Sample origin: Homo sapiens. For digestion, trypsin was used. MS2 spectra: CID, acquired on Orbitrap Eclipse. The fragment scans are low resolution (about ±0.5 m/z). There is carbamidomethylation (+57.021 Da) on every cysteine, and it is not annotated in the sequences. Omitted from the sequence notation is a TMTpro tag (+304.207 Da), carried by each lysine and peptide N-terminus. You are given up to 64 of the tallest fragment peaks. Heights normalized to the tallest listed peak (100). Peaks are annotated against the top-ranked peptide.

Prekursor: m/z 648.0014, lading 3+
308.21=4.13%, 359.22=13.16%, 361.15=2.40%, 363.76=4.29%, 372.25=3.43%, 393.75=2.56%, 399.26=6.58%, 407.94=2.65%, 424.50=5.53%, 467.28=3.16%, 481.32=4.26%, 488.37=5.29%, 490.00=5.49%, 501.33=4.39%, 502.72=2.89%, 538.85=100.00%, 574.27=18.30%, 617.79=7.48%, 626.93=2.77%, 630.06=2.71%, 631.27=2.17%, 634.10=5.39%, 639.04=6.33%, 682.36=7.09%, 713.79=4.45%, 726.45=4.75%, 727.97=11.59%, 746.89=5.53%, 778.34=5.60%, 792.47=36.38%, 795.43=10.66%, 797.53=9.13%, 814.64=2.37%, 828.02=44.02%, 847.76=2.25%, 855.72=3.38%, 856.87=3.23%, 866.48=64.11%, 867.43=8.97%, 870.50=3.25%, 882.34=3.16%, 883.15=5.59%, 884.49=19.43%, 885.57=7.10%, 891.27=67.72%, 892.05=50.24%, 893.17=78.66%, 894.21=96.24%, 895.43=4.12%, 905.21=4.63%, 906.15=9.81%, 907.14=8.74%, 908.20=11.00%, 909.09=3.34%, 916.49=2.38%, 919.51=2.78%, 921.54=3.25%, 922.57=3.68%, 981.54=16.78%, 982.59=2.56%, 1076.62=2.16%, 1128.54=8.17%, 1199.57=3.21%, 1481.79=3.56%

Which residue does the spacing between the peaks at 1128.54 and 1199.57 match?
The interval measures 71.03 and matches alanine (A), residue mass 71.04.

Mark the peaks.
359.22 [y3 +ALR], 488.37 [y4 +E], 795.43 [y6 +FC], 866.48 [y7 +A], 981.54 [y8 +D], 1128.54 [y9 +F], 1199.57 [y10 +A], 1481.79 [y13 +GPQ], 308.21 [b3²⁺ +RGP], 372.25 [b4²⁺ +Q], 814.64 [b5 +A], 407.94 [b5²⁺], 481.32 [b6²⁺ +F], 1076.62 [b7 +D], 538.85 [b7²⁺], 574.27 [b8²⁺ +A], 727.97 [b10²⁺ +FC], 792.47 [b11²⁺ +E], 828.02 [b12²⁺ +A], 884.49 [b13²⁺ +L], 501.33 [b2-NH3], 726.45 [b4-NH3], 797.53 [b5-NH3], 867.43 [y7 M+1], 982.59 [y8 M+1]

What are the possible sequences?
RGPQAFDAFCEALR (confidence 99%)

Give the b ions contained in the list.
b3, b4, b5, b6, b7, b8, b10, b11, b12 and b13.

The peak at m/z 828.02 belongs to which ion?
The peak at m/z 828.02 is assigned to b12²⁺, which represents the first 12 residues (RGPQAFDAFCEA), charge 2+.